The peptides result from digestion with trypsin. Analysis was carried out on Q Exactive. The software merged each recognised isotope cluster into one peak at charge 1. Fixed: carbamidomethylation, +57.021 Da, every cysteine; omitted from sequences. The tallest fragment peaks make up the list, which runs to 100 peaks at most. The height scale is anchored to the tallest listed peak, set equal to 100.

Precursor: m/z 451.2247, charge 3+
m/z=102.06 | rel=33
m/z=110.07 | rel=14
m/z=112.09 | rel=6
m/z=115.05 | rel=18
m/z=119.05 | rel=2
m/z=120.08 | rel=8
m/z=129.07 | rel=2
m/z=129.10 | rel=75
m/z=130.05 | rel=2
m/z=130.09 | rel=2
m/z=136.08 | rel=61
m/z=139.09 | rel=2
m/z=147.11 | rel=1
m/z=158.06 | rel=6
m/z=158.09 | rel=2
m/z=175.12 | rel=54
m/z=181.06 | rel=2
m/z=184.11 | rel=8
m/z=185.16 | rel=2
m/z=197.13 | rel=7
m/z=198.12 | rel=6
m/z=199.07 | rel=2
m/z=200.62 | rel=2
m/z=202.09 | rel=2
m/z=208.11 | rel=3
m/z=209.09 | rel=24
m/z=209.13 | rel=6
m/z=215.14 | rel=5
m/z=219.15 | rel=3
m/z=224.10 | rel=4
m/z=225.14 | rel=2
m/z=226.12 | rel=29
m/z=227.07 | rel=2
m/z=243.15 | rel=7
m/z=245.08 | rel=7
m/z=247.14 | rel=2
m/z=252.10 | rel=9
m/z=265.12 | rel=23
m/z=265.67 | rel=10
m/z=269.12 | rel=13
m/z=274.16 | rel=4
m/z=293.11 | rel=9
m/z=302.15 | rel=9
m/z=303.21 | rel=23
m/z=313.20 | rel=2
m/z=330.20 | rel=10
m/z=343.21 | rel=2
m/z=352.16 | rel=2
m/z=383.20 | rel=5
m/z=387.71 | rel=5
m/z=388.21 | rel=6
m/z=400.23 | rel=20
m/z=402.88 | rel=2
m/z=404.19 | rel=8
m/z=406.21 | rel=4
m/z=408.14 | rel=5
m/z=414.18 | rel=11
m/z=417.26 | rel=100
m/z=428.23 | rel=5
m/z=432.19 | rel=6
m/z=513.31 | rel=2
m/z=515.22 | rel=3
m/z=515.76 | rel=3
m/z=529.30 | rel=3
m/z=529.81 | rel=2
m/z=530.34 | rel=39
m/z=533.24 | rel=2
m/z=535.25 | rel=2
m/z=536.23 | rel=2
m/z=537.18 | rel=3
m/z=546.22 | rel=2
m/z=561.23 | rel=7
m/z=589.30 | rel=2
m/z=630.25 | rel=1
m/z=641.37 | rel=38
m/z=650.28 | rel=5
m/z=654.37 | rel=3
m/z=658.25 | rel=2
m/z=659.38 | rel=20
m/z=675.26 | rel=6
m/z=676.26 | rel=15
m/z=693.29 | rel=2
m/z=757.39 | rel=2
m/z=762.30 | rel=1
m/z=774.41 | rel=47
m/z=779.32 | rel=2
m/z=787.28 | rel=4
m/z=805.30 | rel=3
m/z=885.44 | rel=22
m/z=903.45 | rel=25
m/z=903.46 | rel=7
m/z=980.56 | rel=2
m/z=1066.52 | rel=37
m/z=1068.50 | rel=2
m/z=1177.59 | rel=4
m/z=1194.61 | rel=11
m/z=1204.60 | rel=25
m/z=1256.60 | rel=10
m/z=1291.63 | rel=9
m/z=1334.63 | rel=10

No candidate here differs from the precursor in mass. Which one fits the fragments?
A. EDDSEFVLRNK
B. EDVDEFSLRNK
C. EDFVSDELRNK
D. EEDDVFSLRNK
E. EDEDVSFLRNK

Option C. Matched ions (b and y): 6 for A, 6 for B, 10 for C, 5 for D and 7 for E.

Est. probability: 0.90
Fragment assignments: 102.06 -> a1, 112.09 -> imm R-NH3, 120.08 -> imm F, 129.10 -> y1-H2O, 130.09 -> y1-NH3, 147.11 -> y1, 200.62 -> y3-NH3^2, 209.13 -> y3^2, 227.07 -> b2-H2O, 243.15 -> y2-H2O, 245.08 -> b2, 265.67 -> y4^2, 330.20 -> y5^2, 387.71 -> y6^2, 400.23 -> y3-NH3, 417.26 -> y3, 513.31 -> y4-NH3, 530.34 -> y4, 641.37 -> y5-H2O, 659.38 -> y5, 675.26 -> b6-H2O, 774.41 -> y6, 1204.60 -> y10-H2O